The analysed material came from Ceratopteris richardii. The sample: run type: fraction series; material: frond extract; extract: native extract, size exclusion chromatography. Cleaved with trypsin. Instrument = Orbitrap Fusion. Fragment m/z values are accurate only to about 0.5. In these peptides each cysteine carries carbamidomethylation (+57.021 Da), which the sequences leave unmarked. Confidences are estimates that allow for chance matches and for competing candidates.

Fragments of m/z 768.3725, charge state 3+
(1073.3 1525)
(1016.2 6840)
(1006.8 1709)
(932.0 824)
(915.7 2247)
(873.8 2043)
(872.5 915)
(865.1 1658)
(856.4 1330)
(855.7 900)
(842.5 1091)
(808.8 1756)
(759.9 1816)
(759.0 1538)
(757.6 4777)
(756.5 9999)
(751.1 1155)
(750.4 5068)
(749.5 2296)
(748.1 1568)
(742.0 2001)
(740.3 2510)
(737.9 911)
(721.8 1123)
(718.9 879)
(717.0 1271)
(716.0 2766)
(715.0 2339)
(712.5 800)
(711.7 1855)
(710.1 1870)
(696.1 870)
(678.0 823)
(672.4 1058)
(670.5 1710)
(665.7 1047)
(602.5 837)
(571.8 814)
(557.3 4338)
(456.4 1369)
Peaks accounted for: 456.4 (y4) | 557.3 (y5) | 665.7 (b13²⁺) | 670.5 (y6) | 678.0 (y19³⁺) | 749.5 (y21³⁺) | 750.4 (y14-H2O²⁺) | 759.9 (y14²⁺) | 865.1 (b17-H2O²⁺) | 872.5 (y8) | 873.8 (b17²⁺) | 1016.2 (y19²⁺) | 1073.3 (y20²⁺)
Candidates, best first: {"GTNPDDDAASKEETTTITPIAR": "probable, 90%"}
Formula: C94H155N27O40; Calculated monoisotopic mass: 2302.0925 Da; Error: +1.4 ppm; Backbone bonds with an ion: 9 of 21; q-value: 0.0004; From protein: Uncharacterized protein (KP509_23G015300, A0A8T2RX66); Stretches of unproven order: P4-A8, A9-E13, P19-R22